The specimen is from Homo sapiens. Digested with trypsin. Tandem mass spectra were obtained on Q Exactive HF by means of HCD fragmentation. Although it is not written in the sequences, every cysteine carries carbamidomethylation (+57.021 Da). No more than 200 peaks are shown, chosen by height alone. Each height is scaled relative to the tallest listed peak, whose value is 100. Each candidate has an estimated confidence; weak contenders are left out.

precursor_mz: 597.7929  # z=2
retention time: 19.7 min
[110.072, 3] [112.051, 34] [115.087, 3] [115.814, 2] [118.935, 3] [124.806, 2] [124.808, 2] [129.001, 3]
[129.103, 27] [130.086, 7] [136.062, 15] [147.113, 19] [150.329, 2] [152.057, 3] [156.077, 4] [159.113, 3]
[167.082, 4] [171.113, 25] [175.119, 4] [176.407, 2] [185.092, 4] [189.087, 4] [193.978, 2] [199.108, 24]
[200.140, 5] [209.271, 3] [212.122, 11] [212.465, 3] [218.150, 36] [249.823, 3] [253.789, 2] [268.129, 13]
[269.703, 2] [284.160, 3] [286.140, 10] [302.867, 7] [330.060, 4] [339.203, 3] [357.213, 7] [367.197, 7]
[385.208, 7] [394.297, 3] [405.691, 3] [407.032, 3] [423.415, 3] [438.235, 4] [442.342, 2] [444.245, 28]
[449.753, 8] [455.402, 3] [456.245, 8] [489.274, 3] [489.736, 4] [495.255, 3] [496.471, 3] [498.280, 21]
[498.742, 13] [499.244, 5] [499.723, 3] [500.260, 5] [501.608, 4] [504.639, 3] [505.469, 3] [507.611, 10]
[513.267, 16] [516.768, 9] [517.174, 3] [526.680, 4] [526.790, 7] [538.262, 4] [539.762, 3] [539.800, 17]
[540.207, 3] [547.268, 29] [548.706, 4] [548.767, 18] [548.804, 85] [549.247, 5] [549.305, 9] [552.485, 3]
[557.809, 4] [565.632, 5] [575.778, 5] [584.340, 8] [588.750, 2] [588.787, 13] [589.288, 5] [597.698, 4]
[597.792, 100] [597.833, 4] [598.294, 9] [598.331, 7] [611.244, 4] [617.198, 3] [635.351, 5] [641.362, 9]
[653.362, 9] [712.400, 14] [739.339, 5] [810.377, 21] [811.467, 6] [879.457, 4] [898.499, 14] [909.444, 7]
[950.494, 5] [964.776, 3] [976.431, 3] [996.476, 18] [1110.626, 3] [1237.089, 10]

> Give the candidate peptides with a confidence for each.
TPSVAKS[Phospho]PEAK
How sure: confident
Competing matches: none found

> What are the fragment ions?
147.113 -> y_1 +K, 218.150 -> y_2 +A, 444.245 -> y_4 +PE, 611.244 -> y_5 +S[Phospho], 739.339 -> y_6 +K, 810.377 -> y_7 +A, 405.691 -> y_7++, 909.444 -> y_8 +V, 996.476 -> y_9 +S, 498.742 -> y_9++, 547.268 -> y_10++ +P, 199.108 -> b_2 +TP, 286.140 -> b_3 +S, 385.208 -> b_4 +V, 456.245 -> b_5 +A, 584.340 -> b_6 +K, 129.103 -> y_1-H2O, 130.086 -> y_1-NH3, 200.140 -> y_2-H2O, 513.267 -> y_5-H3PO4, 641.362 -> y_6-H3PO4, 712.400 -> y_7-H3PO4, 811.467 -> y_8-H3PO4, 898.499 -> y_9-H3PO4, 449.753 -> y_9-H3PO4++, 489.736 -> y_9-H2O++, 498.280 -> y_10-H3PO4++, 538.262 -> y_10-H2O++, 268.129 -> b_3-H2O, 367.197 -> b_4-H2O, 438.235 -> b_5-H2O, 284.160 -> b_6-NH3++, 653.362 -> b_7-H3PO4, 879.457 -> b_9-H3PO4, 950.494 -> b_10-H3PO4, 171.113 -> a_2, 357.213 -> a_4, 548.804 -> prec-H3PO4++, 588.787 -> prec-H2O++, 597.792 -> prec++, 167.082 -> internal PS-H2O, 185.092 -> internal PS, 499.244 -> y_9++ isotope, 549.305 -> prec-H3PO4++ isotope, 589.288 -> prec-H2O++ isotope, 598.294 -> prec++ isotope